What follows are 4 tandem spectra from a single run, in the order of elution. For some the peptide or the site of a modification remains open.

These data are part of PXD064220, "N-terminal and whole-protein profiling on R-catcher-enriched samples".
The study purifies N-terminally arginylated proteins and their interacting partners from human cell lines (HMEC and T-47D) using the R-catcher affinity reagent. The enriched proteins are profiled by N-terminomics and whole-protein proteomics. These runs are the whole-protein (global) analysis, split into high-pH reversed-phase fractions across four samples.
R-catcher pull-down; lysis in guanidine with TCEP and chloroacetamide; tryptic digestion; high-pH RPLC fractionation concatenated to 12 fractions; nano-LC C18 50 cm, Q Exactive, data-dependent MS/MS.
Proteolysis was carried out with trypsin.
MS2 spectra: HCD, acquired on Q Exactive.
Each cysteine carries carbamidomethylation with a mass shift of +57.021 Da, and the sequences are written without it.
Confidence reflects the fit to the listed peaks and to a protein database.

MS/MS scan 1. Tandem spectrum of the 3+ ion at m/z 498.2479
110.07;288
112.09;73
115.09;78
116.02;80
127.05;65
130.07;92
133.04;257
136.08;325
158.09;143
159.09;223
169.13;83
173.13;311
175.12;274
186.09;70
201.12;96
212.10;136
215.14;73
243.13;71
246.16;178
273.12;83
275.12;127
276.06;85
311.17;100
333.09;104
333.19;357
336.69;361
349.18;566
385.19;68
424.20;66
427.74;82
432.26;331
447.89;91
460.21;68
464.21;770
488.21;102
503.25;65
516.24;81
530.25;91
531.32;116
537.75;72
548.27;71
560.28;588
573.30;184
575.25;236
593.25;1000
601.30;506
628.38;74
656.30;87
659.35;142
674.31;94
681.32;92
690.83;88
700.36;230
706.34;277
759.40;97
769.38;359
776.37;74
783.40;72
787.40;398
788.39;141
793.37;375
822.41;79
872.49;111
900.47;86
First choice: ISRDEVSLEDSSR (confidence 99%)
Theoretical neutral mass: 1491.7165 Da | Error: +3.6 ppm
Marked peaks: 593.25 [y5]; 464.21 [y4]; 349.18 [y3]; 601.30 [b5]; 787.40 [b7]; 793.37 [y7]; 769.38 [b7-H2O]; 173.13 [a2]; 706.34 [y6]; 175.12 [y1]; 575.25 [y5-H2O]; 700.36 [b6]; 573.30 [a5]; 158.09 [y1-NH3]; 872.49 [a8]; 488.21 [SRDE internal]; 759.40 [a7]; 201.12 [b2]; 681.32 [y12-H2O++]; 900.47 [b8]; 112.09 [imm(R-NH3)]; 385.19 [b7-H2O++]

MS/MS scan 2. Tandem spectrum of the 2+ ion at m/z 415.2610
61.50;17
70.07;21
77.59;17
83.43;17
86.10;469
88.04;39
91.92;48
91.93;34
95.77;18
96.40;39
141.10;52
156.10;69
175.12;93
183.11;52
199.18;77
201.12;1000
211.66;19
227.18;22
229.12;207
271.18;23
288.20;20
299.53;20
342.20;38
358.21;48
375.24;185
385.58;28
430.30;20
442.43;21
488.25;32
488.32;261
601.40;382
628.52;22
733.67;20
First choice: DILISLR (confidence 30%); else DLLLSLR (confidence 30%); else DLILSLR (confidence 30%)
These differ only by I and L, which have the same mass.
Marked peaks, taking the likeliest candidate: 201.12 [a2]; 86.10 [imm(L/I)]; 601.40 [y5]; 488.32 [y4]; 229.12 [b2]; 375.24 [y3]; 175.12 [y1]; 199.18 [IL-CO internal]; 358.21 [y3-NH3]; 88.04 [a1]; 342.20 [b3]; 271.18 [y2-NH3]; 227.18 [IL internal]; 288.20 [y2]

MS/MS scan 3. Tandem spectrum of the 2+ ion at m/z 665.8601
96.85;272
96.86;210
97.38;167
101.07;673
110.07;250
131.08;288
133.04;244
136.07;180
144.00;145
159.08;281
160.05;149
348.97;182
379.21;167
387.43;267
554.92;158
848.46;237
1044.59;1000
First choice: SAQPVDLQIFGR (confidence 90%)
Theoretical neutral mass: 1329.7041 Da | Error: +1.2 ppm
Marked peaks: 1044.59 [y9]; 101.07 [imm(Q)]; 131.08 [a2]; 159.08 [b2]; 848.46 [y7]; 379.21 [y3]

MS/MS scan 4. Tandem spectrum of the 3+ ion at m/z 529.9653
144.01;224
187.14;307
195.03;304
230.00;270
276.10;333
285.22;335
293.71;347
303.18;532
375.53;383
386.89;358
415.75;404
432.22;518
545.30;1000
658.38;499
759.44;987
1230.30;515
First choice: VLM(ox)QELVTLIEQR (confidence 90%)
Theoretical neutral mass: 1586.8702 Da | Error: +2.4 ppm
Marked peaks: 545.30 [y4]; 759.44 [y6]; 303.18 [y2]; 432.22 [y3]; 658.38 [y5]; 276.10 [M(ox)Q internal]